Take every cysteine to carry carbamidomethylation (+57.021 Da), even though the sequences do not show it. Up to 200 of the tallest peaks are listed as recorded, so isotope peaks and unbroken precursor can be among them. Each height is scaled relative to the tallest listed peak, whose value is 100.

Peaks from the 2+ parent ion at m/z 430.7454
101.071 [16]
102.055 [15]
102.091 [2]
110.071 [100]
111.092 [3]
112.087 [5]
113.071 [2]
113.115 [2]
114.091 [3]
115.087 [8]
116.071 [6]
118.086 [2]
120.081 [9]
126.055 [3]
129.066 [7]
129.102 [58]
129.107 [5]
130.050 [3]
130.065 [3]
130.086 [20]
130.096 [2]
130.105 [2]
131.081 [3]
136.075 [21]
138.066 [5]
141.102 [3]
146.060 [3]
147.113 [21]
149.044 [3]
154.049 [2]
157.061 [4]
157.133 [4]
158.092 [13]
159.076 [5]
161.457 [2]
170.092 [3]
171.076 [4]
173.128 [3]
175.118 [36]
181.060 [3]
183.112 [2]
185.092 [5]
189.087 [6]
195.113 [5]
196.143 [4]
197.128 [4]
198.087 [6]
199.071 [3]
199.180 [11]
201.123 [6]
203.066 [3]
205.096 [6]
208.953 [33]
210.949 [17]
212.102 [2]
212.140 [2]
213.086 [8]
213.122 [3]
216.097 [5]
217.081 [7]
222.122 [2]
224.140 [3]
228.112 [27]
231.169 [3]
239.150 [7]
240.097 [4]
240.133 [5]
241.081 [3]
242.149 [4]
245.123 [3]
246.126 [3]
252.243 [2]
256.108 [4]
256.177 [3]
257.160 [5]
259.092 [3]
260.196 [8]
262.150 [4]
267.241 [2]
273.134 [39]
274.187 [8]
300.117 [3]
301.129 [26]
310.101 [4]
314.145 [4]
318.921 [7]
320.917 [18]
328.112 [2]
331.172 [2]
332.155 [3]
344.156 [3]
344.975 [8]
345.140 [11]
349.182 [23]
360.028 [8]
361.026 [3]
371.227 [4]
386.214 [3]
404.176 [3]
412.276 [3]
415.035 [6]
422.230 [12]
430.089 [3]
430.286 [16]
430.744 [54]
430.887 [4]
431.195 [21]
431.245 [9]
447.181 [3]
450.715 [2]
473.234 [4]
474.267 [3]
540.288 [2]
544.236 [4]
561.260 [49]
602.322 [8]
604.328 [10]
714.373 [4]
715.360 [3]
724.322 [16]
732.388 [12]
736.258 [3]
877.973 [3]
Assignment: KQSEQLK (95%)
PTMs: none; Chemical formula: C36H65N11O13; Precursor error: -0.1 ppm; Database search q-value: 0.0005; Measured neutral mass: 859.476 Da; Order not fixed by the main ion series: S3-E4
Peak assignments:
| m/z | ion |
|---|---|
| 101.071 | imm(Q) |
| 102.055 | imm(E) |
| 129.102 | y(1)-H2O |
| 130.086 | y(1)-NH3 |
| 147.113 | y(1) |
| 228.112 | b(4)-H2O++ |
| 239.150 | b(2)-H2O |
| 240.133 | b(2)-NH3 |
| 257.160 | b(2) |
| 260.196 | y(2) |
| 349.182 | b(6)-NH3++ |
| 371.227 | y(3)-NH3 |
| 422.230 | p-NH3++ |
| 430.744 | p++ |
| 431.245 | p++ 13C |
| 473.234 | b(4) |
| 604.328 | y(5) |
| 714.373 | b(6) |
| 715.360 | y(6)-NH3 |
| 732.388 | y(6) |

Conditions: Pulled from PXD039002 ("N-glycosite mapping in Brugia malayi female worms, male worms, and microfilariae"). Material from Brugia malayi was analysed. Conditions of this sample: material: whole worms; time: adult male; treatment: PNGase F deglycosylation in 18O water; extract: total tryptic peptides (no enrichment). Proteins were subjected to digestion with trypsin. The mass spectrometer used for acquisition was Q Exactive.